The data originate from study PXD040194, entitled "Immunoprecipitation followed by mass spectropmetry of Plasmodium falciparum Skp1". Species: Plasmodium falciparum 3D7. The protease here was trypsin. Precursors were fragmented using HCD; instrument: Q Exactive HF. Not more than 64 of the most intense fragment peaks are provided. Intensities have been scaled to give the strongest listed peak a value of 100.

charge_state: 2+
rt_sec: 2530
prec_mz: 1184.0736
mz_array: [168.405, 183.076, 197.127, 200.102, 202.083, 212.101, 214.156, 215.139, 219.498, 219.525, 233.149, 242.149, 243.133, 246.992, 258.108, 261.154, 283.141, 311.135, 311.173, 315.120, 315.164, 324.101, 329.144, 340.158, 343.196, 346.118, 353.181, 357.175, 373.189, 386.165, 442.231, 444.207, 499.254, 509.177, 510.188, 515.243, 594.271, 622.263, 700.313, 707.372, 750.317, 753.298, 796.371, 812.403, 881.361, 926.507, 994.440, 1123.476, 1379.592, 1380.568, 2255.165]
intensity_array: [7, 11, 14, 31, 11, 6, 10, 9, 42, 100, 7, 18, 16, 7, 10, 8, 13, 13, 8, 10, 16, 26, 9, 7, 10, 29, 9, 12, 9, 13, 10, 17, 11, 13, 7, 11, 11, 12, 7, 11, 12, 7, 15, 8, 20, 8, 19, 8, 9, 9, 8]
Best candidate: YC[Carbamidomethyl]GQLQMIQEQISNLEAQIT - 90%
Calculated monoisotopic mass: 2366.1246 Da
Cleavages seen: 8 of 19
Neutral mass: 2366.133 Da
Termini: one end was not made by the enzyme
Residues the ladder does not order: Y1-C2, G3-Q4, Q9-Q11, I12-Q18, I19-T20
Fragment matches: {"y2-H2O": 215.14, "y2": 233.15, "b2": 324.10, "y3-H2O": 343.20, "b4": 509.18, "a5": 594.27, "b5": 622.26, "b6": 750.32, "b7": 881.36, "b8": 994.44, "b11": 1379.59}